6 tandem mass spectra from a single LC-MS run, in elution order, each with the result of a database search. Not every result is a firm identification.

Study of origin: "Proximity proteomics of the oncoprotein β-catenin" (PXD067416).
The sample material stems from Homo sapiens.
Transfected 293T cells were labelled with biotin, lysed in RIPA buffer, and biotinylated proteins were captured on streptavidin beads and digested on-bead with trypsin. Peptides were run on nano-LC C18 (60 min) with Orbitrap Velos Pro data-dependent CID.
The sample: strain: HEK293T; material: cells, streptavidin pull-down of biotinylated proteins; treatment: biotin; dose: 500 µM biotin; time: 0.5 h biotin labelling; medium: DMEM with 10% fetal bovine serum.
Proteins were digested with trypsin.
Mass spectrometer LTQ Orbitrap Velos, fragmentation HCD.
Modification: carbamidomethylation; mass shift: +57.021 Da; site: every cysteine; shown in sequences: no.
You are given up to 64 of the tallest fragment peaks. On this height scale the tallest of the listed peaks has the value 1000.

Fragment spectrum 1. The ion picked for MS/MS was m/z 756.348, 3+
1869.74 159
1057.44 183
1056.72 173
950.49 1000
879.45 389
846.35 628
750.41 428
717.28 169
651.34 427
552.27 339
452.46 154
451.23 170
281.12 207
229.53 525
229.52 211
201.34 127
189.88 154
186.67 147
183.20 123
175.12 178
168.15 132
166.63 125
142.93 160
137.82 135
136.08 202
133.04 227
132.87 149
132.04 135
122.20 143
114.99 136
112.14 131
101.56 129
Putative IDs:
1. YINHSCAPNCVAEVVTFER with an M+1 precursor (confidence 0.98)
Elemental formula: C97H148N28O31S2
Backbone bonds with an ion: 9 of 18
Marked peaks: y1 at 175.12, y3 at 451.23, y4 at 552.27, y5 at 651.34, y6 at 750.41, y7 at 879.45, y8 at 950.49, b7 at 846.35, b9 at 1057.44, C(cam) immonium at 133.04, Y immonium at 136.08

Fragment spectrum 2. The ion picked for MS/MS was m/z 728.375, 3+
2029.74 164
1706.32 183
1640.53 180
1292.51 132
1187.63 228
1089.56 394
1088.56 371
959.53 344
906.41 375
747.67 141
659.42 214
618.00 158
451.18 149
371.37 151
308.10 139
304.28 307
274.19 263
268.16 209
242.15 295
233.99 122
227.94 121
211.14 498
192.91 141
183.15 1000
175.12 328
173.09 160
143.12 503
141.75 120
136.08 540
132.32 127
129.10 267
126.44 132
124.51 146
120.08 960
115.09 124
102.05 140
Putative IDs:
1. GLPLTGEYYVENADGKVTVR with an M+2 precursor (confidence 0.90)
Elemental formula: C97H153N25O32
Backbone bonds with an ion: 7 of 19
Marked peaks: y1 at 175.12, y2 at 274.19, y6 at 659.42, y9 at 959.53, y10 at 1088.56, y11 at 1187.63, b3 at 268.16, a2 at 143.12, int(TGEY) at 451.18, E immonium at 102.05, Y immonium at 136.08, y10 13C at 1089.56

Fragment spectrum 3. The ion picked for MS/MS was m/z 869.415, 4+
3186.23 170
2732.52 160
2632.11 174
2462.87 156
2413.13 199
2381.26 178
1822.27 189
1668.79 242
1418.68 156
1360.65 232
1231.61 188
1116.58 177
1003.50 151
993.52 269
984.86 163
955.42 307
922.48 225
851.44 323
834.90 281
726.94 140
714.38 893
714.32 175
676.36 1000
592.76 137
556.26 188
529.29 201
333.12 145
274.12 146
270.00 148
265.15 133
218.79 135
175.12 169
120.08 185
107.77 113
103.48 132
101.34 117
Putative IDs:
1. VRAAMFPETLDEGM[+15.9949]QIPSTQFDAAHPTNVQR with an M+1 precursor (confidence 0.85)
Elemental formula: C149H233N43O49S2
Backbone bonds with an ion: 12 of 30
Marked peaks: y1 at 175.12, y6 at 714.38, y7 at 851.44, y8 at 922.48, y9 at 993.52, y15 at 1668.79, y15(2+) at 834.90, b5 at 529.29, b5(2+) at 265.15, b6 at 676.36, b9 at 1003.50, b10 at 1116.58, b11 at 1231.61, b12 at 1360.65, b2-NH3(2+) at 120.08, int(AAM) at 274.12, int(GM[+15.9949]Q) at 333.12, int(PETLD) at 556.26

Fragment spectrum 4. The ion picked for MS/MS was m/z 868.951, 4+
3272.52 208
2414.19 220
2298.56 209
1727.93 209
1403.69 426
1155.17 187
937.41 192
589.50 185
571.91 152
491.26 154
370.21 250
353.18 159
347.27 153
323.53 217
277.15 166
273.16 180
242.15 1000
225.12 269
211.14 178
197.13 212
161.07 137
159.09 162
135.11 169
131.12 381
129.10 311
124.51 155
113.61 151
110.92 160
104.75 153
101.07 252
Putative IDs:
1. LQQLTAMWLSDNQSKPLIPLQKETDSETQK with an M+2 precursor (confidence 0.50)
2. LQQLTAMWLSDN[+0.9840]QSKPLIPLQKETDSETQK with an M+1 precursor (confidence 0.05)
A deamidated peptide is hard to tell from a heavier isotope of the unmodified one.
Marked peaks, taking the likeliest candidate: y8 at 937.41, y12 at 1403.69, b2 at 242.15, b3 at 370.21, y1-H2O at 129.10, b2-NH3 at 225.12, b3-NH3 at 353.18, Q immonium at 101.07, W immonium at 159.09

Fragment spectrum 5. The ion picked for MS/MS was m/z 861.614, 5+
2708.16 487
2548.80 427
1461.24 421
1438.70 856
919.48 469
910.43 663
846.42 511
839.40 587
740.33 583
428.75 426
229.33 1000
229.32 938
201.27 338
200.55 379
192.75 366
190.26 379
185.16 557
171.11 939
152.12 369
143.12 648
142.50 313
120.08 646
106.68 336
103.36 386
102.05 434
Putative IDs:
1. VIGTLLGTVDKHSVEVTNCFSVPHNESEDEVAVDMEFAK with an M+1 precursor (confidence 0.45)
2. VIGTLLGTVDKHSVEVTN[+0.9840]CFSVPHNESEDEVAVDMEFAK (confidence 0.05)
3. VIGTLLGTVDKHSVEVTNCFSVPHN[+0.9840]ESEDEVAVDMEFAK (confidence 0.05)
A deamidated peptide is hard to tell from a heavier isotope of the unmodified one.
Marked peaks, taking the likeliest candidate: y6 at 740.33, y7 at 839.40, y8 at 910.43, b27(2+) at 1461.24, a2 at 185.16, E immonium at 102.05, F immonium at 120.08

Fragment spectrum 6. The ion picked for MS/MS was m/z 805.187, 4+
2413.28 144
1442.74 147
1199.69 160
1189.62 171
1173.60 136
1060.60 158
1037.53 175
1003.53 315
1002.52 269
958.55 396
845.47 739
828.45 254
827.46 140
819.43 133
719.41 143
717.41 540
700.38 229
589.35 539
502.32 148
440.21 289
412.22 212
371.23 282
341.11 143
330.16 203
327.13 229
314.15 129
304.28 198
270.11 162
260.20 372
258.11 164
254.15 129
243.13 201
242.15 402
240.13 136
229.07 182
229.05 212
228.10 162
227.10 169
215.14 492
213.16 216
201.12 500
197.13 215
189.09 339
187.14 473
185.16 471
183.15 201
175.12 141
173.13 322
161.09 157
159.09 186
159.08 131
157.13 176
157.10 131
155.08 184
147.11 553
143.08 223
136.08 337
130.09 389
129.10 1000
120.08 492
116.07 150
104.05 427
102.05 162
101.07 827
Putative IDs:
1. ISMQELEELRKQLGSVATGSTLQQSLELK with an M+1 precursor (confidence 0.80)
2. ISMQ[+0.9840]ELEELRKQLGSVATGSTLQQSLELK (confidence 0.05)
3. ISMQELEELRKQ[+0.9840]LGSVATGSTLQQSLELK (confidence 0.05)
A deamidated peptide is hard to tell from a heavier isotope of the unmodified one.
Marked peaks, taking the likeliest candidate: y1 at 147.11, y2 at 260.20, y4 at 502.32, y5 at 589.35, y6 at 717.41, y7 at 845.47, y8 at 958.55, b2 at 201.12, b14(2+) at 828.45, y1-H2O at 129.10, y1-NH3 at 130.09, y3-H2O at 371.23, y6-NH3 at 700.38, y7-H2O at 827.46, b3-H2O at 314.15, b14-H2O(2+) at 819.43, a2 at 173.13, int(SLE) at 330.16, Q immonium at 101.07, E immonium at 102.05, M immonium at 104.05